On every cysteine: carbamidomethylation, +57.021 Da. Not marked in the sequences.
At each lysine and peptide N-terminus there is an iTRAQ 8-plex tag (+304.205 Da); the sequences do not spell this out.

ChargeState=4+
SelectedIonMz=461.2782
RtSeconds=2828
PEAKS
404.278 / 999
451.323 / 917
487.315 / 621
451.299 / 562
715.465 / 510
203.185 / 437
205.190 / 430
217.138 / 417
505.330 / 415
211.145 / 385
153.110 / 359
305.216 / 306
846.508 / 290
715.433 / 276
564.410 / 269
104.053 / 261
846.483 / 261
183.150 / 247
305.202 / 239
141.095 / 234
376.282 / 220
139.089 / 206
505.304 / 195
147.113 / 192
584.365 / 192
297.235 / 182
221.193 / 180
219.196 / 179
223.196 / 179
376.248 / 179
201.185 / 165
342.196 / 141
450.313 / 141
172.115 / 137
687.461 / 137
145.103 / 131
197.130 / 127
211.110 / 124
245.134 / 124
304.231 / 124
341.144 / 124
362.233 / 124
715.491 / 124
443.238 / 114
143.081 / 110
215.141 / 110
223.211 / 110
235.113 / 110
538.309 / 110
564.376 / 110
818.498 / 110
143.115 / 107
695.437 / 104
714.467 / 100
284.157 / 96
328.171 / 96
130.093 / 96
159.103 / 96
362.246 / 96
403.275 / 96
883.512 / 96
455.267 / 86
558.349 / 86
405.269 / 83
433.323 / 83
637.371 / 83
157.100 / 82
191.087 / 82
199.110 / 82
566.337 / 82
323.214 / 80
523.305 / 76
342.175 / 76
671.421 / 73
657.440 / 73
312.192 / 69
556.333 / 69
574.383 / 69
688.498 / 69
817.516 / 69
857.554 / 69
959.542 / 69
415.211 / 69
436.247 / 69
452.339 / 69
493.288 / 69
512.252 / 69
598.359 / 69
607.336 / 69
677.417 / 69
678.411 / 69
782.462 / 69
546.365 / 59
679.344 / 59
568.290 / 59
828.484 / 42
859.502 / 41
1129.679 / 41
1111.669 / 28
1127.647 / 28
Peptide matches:
1) VTPIMITSMLK (confident)
Mods: only the fixed ones | Matched intensity: 32% | Neutral mass: 1841.084 Da
Interpreted peaks: 104.05 (imm(M)) | 312.19 (internal-TPI) | 376.28 (a1) | 404.28 (b1) | 451.32 (y1) | 455.27 (internal-PIMI) | 487.32 (b2-H2O) | 505.33 (b2) | 564.41 (y2) | 574.38 (a3) | 584.37 (b3-H2O) | 678.41 (y3-NH3) | 695.44 (y3) | 715.47 (b4) | 782.46 (y4) | 828.48 (b5-H2O) | 846.51 (b5) | 883.51 (y5) | 1127.65 (y7) | 1129.68 (b8-H2O)

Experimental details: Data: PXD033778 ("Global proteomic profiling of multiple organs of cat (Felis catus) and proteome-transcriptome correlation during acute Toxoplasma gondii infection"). Sample from Felis catus. Sample details: time: 7 days post-infection. Protease for the digest: trypsin. Instrument | TripleTOF 5600.